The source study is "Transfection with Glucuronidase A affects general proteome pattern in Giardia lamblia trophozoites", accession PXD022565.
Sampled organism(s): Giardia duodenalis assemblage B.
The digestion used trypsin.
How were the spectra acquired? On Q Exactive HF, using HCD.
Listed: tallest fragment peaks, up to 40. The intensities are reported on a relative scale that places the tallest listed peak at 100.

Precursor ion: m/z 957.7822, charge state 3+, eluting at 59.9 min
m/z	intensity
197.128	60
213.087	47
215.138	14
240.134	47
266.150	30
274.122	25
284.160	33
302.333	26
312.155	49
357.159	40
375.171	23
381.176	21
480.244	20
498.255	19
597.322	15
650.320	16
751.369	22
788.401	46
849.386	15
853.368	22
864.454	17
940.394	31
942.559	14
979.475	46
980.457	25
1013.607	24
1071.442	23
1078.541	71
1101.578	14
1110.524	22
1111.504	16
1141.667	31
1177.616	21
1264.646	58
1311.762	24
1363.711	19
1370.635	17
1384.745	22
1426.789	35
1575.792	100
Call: LTC[+57.0215]PTYGDLNHLVSLVM[+15.9949]SGC[+57.0215]TSC[+57.0215]LR via the M+1 peak (confidence 55%)
Observed mass: 2870.325 Da (M+1 peak)
Labelled peaks: 197.13 [b2-H2O], 215.14 [b2], 357.16 [b3-H2O], 375.17 [b3], 853.37 [y7], 940.39 [y8], 1370.64 [y24-NH3++]